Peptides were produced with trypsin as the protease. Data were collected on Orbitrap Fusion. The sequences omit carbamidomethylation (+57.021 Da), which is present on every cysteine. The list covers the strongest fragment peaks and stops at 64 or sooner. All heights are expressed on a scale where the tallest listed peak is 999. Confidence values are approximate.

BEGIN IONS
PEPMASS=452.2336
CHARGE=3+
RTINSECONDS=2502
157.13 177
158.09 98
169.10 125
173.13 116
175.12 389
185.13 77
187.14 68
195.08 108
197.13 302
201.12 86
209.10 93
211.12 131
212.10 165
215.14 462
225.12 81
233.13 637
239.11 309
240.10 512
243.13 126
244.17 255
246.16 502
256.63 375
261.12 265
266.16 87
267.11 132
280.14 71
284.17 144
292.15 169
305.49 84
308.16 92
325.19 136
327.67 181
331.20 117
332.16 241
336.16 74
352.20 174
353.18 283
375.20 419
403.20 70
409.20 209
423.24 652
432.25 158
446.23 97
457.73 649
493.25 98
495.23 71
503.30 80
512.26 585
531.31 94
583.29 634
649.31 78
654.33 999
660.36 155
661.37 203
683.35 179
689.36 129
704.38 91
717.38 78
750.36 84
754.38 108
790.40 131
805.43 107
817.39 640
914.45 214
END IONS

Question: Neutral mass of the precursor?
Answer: Evaluating 3 × (m/z − 1.00728) gives 1353.679 Da.

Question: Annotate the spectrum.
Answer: 654.33 y6+; 423.24 b4-H2O+; 457.73 y8++; 817.39 y7+; 233.13 int. PY-CO; 583.29 y5+; 512.26 y4+; 240.10 b2-NH3+; 246.16 y2+; 375.20 y3+; 175.12 y1+; 256.63 y4++; 239.11 b2-H2O+; 353.18 b3-NH3+; 261.12 int. PY; 332.16 int. APY; 914.45 y8+; 409.20 y7++; 327.67 y6++; 683.35 b6-H2O+; 157.13 int. LA-CO; 352.20 b3-H2O+; 292.15 y5++; 267.11 int. HE; 169.10 int. AP; 754.38 b7-H2O+; 493.25 y9++; 158.09 y1-NH3+; 446.23 precursor-H2O+++; 209.10 int. AH; 185.13 int. LA; 495.23 y4-NH3+; 280.14 int. AAH; 403.20 int. APYA

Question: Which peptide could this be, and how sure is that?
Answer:
#1 QQLAPYAAHEAR - high, 99%

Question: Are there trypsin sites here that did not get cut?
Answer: There are none.